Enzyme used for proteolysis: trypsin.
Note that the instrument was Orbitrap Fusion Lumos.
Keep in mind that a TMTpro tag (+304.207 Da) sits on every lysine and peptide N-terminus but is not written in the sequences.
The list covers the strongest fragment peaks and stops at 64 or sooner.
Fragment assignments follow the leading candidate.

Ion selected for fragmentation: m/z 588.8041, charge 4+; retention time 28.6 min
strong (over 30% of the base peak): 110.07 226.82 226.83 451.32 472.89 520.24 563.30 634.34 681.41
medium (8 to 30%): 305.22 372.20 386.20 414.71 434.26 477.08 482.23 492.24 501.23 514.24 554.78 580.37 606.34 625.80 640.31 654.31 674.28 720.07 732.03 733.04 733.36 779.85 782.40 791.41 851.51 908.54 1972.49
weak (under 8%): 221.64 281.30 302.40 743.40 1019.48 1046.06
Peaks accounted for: y1 (451.32), y2 (580.37), y3 (681.41), y5 (851.51), y6 (908.54), y15++ (791.41), b1 (434.26), b2 (563.30), b3 (634.34), b4++ (386.20), b5++ (414.71), b11++ (625.80), b12++ (654.31), b13+++ (482.23), b14+++ (501.23), b15++ (779.85), b15+++ (520.24), y15-H2O++ (782.40), a3 (606.34), imm H (110.07), intact tag (305.22)
Likeliest peptide: EEAHGGGGHGGGHGGLTEK - confident
PTMs: only the fixed ones; Elemental formula: C86[13C]14H156N28[15N]4O33; Calculated monoisotopic mass: 2351.1864 Da; Precursor error: +0.4 ppm; Share of listed intensity explained: 58%; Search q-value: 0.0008; Source protein: Fibronectin type-III domain-containing protein (Bd3610, Q6MHD9); Protein positions: 23-41; Species: Bdellovibrio bacteriovorus; Measured neutral mass: 2351.187 Da; Cleavage: one end was not made by the enzyme